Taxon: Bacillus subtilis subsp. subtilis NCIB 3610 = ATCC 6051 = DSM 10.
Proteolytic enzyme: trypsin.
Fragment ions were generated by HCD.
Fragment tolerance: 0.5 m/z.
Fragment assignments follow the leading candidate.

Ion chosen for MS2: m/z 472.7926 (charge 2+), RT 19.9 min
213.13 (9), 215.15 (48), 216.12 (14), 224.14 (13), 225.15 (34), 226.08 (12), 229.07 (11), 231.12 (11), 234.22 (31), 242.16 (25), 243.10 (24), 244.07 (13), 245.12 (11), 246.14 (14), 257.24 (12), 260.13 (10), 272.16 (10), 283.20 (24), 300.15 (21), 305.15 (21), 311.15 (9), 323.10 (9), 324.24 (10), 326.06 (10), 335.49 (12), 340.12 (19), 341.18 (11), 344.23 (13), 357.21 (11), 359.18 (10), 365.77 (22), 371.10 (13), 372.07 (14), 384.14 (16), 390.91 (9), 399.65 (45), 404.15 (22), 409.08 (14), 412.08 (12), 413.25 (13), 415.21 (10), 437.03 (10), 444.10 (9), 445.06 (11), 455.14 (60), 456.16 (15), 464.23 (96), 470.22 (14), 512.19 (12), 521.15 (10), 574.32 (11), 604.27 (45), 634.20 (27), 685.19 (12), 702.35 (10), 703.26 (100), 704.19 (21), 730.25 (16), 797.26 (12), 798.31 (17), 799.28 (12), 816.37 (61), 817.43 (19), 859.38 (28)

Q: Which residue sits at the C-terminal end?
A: K, that is, lysine.

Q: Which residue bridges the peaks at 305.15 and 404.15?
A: The peaks are 99.00 apart, matching valine (V) with residue mass 99.07.

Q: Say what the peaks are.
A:
  224.14 b2-H2O
  225.15 b2-NH3
  234.22 y2
  242.16 b2
  305.15 y3
  323.10 b3-H2O
  324.24 b3-NH3
  341.18 b3
  399.65 b8++ or y8-H2O++
  404.15 y4
  604.27 y6
  703.26 y7
  704.19 y7 isotope
  798.31 b8
  816.37 y8
  817.43 y8 isotope

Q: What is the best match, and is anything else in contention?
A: KLVAEVASK [almost certain]

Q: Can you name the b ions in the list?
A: b2, b3 and b8.

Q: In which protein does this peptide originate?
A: Chaperonin GroEL (groEL, P28598), residues 71 to 79.